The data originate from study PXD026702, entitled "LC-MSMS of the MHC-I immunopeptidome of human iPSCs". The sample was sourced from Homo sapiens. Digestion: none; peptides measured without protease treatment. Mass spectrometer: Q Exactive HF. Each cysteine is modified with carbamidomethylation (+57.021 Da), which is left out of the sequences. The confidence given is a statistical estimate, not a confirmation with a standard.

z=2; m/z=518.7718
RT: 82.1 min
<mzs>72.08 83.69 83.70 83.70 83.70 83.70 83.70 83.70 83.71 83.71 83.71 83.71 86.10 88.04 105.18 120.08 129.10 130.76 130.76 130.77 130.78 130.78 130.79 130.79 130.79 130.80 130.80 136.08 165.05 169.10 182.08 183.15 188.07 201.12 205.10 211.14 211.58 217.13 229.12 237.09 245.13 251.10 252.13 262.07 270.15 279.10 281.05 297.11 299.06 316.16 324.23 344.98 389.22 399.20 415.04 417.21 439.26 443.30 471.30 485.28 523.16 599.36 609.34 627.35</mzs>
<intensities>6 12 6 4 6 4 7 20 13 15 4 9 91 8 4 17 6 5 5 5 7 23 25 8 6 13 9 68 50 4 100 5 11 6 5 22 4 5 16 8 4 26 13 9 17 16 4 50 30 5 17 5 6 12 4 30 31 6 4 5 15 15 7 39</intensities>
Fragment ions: 86.10 = immonium L/I, 88.04 = immonium D, 120.08 = immonium F, 136.08 = immonium Y, 169.10 = internal-PA, 182.08 = y1, 183.15 = internal-PL-CO, 201.12 = internal-LD-CO, 211.14 = internal-PL, 217.13 = a2, 229.12 = internal-LD, 245.13 = b2, 252.13 = internal-PAT-H2O, 270.15 = internal-PAT, 279.10 = y2-H2O, 297.11 = y2, 316.16 = b3, 324.23 = internal-PLL, 389.22 = a4, 399.20 = b4-H2O, 417.21 = b4, 439.26 = internal-PLLD, 599.36 = a6, 609.34 = b6-H2O, 627.35 = b6
Best hit: FPATPLLDY, very strong
Modified residues: none
Monoisotopic mass: 1035.5277 Da
Matched intensity: 60%
Backbone bonds with an ion: 6 of 8
From protein: ATP-citrate synthase (ACLY, P53396)
Organism: Homo sapiens
Neutral mass: 1035.529 Da